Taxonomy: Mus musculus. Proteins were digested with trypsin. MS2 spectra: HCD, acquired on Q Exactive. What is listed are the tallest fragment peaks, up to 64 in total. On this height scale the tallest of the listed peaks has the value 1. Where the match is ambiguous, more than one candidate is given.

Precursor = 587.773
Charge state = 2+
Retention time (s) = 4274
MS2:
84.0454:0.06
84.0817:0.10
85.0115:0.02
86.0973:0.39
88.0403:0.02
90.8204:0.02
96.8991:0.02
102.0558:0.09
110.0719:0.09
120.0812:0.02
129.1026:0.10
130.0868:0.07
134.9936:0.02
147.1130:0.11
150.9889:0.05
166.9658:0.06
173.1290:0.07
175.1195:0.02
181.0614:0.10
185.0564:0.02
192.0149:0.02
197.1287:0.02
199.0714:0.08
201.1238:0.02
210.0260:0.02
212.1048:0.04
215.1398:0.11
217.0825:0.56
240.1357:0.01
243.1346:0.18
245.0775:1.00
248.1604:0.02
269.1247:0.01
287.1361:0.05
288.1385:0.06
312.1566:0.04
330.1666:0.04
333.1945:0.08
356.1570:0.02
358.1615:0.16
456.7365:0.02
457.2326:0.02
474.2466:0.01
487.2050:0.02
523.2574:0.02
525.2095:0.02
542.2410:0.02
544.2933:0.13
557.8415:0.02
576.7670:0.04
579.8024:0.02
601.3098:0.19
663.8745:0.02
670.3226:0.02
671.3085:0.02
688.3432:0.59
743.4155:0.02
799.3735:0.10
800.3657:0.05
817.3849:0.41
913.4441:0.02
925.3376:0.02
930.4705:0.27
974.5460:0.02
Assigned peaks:
| m/z | ion |
|---|---|
| 147.11 | y1 +K |
| 333.19 | y2 +W |
| 544.29 | y4 +PN |
| 601.31 | y5 +G |
| 688.34 | y6 +S |
| 817.38 | y7 +E |
| 930.47 | y8 +L |
| 245.08 | b2 +DE |
| 358.16 | b3 +L |
| 487.21 | b4 +E |
| 129.10 | y1-H2O |
| 130.09 | y1-NH3 |
| 799.37 | y7-H2O |
| 800.37 | y7-NH3 |
| 913.44 | y8-NH3 |
| 456.74 | y8-H2O 2+ |
| 88.04 | a1 |
| 217.08 | a2 |
| 330.17 | a3 |
| 212.10 | int. PN |
| 215.14 | int. EL-CO |
| 243.13 | int. EL |
| 269.12 | int. GPN |
| 356.16 | int. SGPN |
| 84.05 | imm(E-H2O) |
| 84.08 | imm(K-NH3) |
| 86.10 | imm(L/I) |
| 102.06 | imm(E) |
Proposed peptide: DELESGPNWK
How sure: high, 99%
Modified residues: none; Monoisotopic mass: 1173.5302 Da; Backbone bonds with an ion: 7 of 9; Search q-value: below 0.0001; Observed mass: 1173.531 Da